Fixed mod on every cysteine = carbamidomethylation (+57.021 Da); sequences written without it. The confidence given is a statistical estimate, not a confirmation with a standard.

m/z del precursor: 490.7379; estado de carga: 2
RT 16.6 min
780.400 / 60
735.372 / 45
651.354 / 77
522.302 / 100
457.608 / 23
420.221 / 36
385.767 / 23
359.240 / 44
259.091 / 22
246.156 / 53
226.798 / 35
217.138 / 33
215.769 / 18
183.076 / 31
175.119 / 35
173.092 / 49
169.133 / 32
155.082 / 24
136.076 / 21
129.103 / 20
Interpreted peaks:
mz,ion
175.119,y1
246.156,y2
359.240,y3
522.302,y4
651.354,y5
183.076,b2-18
173.092,a2
259.091,int. EE
136.076,imm Y
Sequences that fit:
1. EAEEYIAR | 99%
Modified residues: none
Formula: C42H65N11O16
Mass error: +0.2 ppm
Intensity explained: 55%
Bond coverage: 5 of 7
Precursor neutral mass: 979.461 Da
Stretches of unproven order: E1-E3

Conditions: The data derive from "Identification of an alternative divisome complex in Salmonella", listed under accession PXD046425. Sample: Salmonella enterica subsp. enterica serovar Typhimurium str. SL1344. Recorded for this sample: strain: SL1344; material: membrane protein pull-down; genotype: deletion of PBP3SAL; medium: LB pH 4.6; time: mid-exponential phase; extract: NP-40 solubilised membrane proteins. Proteins were proteolysed with trypsin. Instrument for these spectra: Orbitrap Exploris 240.